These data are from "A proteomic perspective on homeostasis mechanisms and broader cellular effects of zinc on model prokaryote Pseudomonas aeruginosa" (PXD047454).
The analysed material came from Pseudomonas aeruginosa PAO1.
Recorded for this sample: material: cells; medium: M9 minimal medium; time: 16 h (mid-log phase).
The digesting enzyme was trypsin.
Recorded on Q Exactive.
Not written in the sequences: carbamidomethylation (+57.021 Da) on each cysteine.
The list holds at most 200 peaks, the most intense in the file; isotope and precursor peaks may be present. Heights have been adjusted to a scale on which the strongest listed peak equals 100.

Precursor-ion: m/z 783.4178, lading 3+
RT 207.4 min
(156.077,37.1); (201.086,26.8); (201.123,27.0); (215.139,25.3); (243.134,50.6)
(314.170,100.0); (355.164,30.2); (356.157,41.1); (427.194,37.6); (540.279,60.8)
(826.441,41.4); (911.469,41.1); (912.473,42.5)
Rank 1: IEALELQNLLEVAEATAIAAEH
Probability: 0.90
Lower-ranked matches: none
Mods: none; Elemental formula: C103H170N26O36; Monoisotopic mass: 2347.2271 Da; Mass error: +1.9 ppm; Intensity explained: 68%; Protein's organism: Pseudomonas aeruginosa; Precursor neutral mass: 2347.232 Da; Termini: one end was not made by the enzyme; Order not shown by the fragments: I1-E2, L4-A17, A20-E21
Fragment matches:
mz,ion
314.170,b3
540.279,y5
243.134,b2
356.157,y3
427.194,y4
156.077,y1
201.086,int. EA
215.139,a2